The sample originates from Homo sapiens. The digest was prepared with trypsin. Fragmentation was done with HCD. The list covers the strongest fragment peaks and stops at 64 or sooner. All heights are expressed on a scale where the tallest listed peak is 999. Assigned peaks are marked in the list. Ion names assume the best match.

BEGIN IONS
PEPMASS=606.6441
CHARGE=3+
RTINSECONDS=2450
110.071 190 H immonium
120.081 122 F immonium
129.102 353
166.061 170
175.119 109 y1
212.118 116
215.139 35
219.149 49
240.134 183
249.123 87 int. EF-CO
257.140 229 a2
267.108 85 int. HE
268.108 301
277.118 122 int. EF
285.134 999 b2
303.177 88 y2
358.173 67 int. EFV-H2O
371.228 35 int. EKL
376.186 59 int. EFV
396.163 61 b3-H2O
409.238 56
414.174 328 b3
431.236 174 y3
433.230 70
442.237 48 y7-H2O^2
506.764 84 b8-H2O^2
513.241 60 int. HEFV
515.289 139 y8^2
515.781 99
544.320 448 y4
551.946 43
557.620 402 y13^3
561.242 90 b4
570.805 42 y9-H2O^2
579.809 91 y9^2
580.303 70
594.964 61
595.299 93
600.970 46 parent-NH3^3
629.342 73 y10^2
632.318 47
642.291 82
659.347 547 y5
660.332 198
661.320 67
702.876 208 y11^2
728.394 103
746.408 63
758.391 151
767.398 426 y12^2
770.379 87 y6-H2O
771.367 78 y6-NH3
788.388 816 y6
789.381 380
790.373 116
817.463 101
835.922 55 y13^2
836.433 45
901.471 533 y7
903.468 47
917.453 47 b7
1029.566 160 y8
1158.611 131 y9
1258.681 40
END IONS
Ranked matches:
  FHEFVEKLQ(deam)DIQQR	very high
Modified residues: deamidation on Q9 | Chemical formula: C82H124N22O25 | Mass error: -0.2 ppm | Source protein: Hypoxia-inducible factor 1-alpha inhibitor (HIF1AN, Q9NWT6) | Residues whose order the peaks leave open: none